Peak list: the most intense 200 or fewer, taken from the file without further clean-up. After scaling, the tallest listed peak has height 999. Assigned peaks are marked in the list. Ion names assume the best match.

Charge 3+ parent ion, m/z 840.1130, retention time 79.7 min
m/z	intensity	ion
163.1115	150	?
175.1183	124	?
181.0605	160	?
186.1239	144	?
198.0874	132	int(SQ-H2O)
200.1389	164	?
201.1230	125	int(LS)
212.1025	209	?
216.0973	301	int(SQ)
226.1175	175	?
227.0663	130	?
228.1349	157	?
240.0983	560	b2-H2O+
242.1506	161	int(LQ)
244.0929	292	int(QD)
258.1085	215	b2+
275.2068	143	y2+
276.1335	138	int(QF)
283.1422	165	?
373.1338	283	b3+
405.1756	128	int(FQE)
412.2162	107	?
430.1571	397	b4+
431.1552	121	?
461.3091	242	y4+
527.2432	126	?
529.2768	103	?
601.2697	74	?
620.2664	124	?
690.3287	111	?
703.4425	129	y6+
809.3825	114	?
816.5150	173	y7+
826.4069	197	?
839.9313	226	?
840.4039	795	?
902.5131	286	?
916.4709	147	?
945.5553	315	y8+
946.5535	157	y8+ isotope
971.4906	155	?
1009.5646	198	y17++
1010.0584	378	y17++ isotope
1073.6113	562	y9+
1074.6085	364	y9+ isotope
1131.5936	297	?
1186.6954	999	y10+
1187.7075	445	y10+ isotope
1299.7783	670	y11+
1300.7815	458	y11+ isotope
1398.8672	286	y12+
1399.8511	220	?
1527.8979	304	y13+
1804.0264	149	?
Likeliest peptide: (ac)-SQDGASQFQEVILQELELSVKK [0.90]
Modified residues: acetylation on the N-terminus | Share of listed intensity explained: 63% | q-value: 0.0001 | Protein: UTP--glucose-1-phosphate uridylyltransferase (Ugp2, Q91ZJ5) | Position in protein: 13-34

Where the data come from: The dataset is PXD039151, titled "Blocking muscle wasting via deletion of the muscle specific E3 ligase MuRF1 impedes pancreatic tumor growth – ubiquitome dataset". The sample derives from Mus musculus. The sample: material: tibialis anterior muscle (pooled); extract: diGly (K-ε-GG) ubiquitin remnant peptide enrichment. The digestion used trypsin. Instrument: Orbitrap Fusion Lumos; fragmentation: HCD.